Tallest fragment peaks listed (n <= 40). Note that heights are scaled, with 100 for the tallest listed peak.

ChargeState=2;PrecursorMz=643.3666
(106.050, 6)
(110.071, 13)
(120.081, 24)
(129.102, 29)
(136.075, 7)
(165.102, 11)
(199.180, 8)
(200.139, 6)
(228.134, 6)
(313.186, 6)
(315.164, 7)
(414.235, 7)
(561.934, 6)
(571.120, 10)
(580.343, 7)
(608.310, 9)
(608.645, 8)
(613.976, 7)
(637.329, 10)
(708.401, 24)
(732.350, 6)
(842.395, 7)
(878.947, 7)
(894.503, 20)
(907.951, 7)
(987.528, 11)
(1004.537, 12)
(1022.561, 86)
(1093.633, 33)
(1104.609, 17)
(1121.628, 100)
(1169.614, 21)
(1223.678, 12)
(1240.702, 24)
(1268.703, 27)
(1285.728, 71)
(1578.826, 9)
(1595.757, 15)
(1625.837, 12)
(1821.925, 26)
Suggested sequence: PSKGPLQSVQVF-[-0.9840]
Confidence: very strong, 99%
Could also be: n/a
Modified residues: amidation on the C-terminus
Cleavages seen: 6 of 11
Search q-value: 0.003
Order not fixed by the main ion series: P1-K3, G4-L6, S8-V9
Annotation:
(106.050, 6) ?
(110.071, 13) ?
(120.081, 24) immonium F
(129.102, 29) ?
(136.075, 7) ?
(165.102, 11) y1
(199.180, 8) ?
(200.139, 6) internal-VQ-CO
(228.134, 6) internal-VQ
(313.186, 6) b3
(315.164, 7) internal-QSV
(414.235, 7) internal-SVQV
(561.934, 6) ?
(571.120, 10) ?
(580.343, 7) b6
(608.310, 9) ?
(608.645, 8) ?
(613.976, 7) ?
(637.329, 10) ?
(708.401, 24) b7
(732.350, 6) ?
(842.395, 7) ?
(878.947, 7) ?
(894.503, 20) b9
(907.951, 7) ?
(987.528, 11) ?
(1004.537, 12) ?
(1022.561, 86) b10
(1093.633, 33) a11
(1104.609, 17) b11-NH3
(1121.628, 100) b11
(1169.614, 21) ?
(1223.678, 12) ?
(1240.702, 24) ?
(1268.703, 27) ?
(1285.728, 71) precursor
(1578.826, 9) ?
(1595.757, 15) ?
(1625.837, 12) ?
(1821.925, 26) ?

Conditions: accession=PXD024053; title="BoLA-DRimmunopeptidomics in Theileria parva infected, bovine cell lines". This one is from Bos taurus. Protease: none.